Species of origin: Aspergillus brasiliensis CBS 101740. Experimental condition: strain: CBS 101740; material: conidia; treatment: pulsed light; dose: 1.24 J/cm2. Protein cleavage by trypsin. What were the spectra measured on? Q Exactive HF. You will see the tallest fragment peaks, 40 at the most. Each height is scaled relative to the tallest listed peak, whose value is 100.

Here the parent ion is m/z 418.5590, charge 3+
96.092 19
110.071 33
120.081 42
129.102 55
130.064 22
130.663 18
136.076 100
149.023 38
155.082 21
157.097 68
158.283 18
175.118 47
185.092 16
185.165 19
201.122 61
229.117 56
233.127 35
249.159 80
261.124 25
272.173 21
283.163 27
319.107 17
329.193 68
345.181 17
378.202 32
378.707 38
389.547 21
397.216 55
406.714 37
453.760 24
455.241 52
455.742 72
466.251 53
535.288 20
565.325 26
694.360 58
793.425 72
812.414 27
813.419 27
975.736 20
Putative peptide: SPYIVEVHGPR 0.99
Chemical formula: C57H88N16O16; Calculated mass: 1252.6564 Da; Explained intensity: 58%; Cleavages seen: 10 of 10; From protein: NmrA-like domain-containing protein (ASPBRDRAFT_436159, A0A1L9U2R2); Residues: 205-215; Taxon: Aspergillus brasiliensis; Measured neutral mass: 1252.655 Da; Stretches of unproven order: none
Fragment annotation: 110.07 (imm(H)) | 136.08 (imm(Y)) | 155.08 (int(GP)) | 157.10 (a(2)) | 175.12 (y(1)) | 185.09 (b(2)) | 201.12 (int(VE-CO)) | 229.12 (int(VE)) | 233.13 (int(PY-CO)) | 261.12 (int(PY)) | 272.17 (y(2)) | 283.16 (y(5)²⁺) | 329.19 (y(3)) | 389.55 (y(10)³⁺) | 397.22 (y(7)²⁺) | 453.76 (y(8)²⁺) | 466.25 (y(4)) | 535.29 (y(9)²⁺) | 565.33 (y(5)) | 694.36 (y(6)) | 793.43 (y(7))